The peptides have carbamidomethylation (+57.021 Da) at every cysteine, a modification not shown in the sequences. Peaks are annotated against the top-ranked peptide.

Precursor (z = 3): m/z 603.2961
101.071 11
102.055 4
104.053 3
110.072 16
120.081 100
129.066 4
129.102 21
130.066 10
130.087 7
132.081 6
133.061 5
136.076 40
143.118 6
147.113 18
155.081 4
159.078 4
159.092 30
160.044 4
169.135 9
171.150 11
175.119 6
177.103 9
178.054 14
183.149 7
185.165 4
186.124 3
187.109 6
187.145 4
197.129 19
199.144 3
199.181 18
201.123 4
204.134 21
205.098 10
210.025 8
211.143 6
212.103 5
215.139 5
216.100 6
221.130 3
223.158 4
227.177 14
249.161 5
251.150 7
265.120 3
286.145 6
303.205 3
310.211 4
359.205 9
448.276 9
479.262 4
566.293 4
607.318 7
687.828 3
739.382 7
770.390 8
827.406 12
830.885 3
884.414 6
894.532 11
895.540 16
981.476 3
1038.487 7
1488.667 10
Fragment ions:
immonium F 120.081
immonium Y 136.076
immonium H 110.072
b7+ 827.406
immonium Q 101.071
y3+ 359.205
b6+ 770.390
b2+ 251.150
b10+ 1038.487
y5+ 607.318
y8+ 884.414
y1+ 175.119
GPG internal 212.103
b4+ 479.262
a2+ 223.158
b9+ 981.476
Match: HLLDYQGPGGYFTPSR (almost certain)
Mods: none | Elemental formula: C83H118N22O24 | Calculated mass: 1806.8689 Da | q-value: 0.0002 | Order not fixed by the main ion series: H1-L2, L3-D4, Y5-Q6, F12-T13, P14-S15

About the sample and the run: Digestion enzyme: trypsin. For these measurements the instrument was Orbitrap Fusion. Where isotope peaks gave a fragment's charge, it was converted to its singly charged m/z.